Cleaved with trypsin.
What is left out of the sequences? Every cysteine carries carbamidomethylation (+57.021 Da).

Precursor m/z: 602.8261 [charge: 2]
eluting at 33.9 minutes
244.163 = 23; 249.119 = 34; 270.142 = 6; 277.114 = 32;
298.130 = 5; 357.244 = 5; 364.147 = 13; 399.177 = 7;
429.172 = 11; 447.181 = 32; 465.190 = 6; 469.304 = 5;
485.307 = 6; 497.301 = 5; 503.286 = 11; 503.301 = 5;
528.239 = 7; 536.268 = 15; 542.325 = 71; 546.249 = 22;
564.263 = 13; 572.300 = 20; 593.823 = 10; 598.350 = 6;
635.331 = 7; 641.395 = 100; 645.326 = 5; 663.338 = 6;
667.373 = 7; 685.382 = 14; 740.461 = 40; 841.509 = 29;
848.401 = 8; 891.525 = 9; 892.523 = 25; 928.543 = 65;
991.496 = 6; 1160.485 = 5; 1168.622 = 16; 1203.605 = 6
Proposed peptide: FESTVVGGAIPK
Confidence: near certain
Runners-up: none
Modified residues: none; Elemental formula: C55H89N13O17; Theoretical neutral mass: 1203.6499 Da; Error: -10.2 ppm; Explained intensity: 75%; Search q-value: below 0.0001; Neutral mass: 1203.638 Da; Residues whose order the peaks leave open: F1-E2, G8-A9, P11-K12
Fragment matches: 244.16 = y2; 357.24 = y3; 485.31 = y5; 542.33 = y6; 641.40 = y7; 740.46 = y8; 841.51 = y9; 928.54 = y10; 277.11 = b2; 364.15 = b3; 465.19 = b4; 564.26 = b5; 663.34 = b6; 848.40 = b9; 447.18 = b4-18; 546.25 = b5-18; 645.33 = b6-18; 249.12 = a2; 536.27 = a5; 635.33 = a6; 593.82 = precursor-18(2+)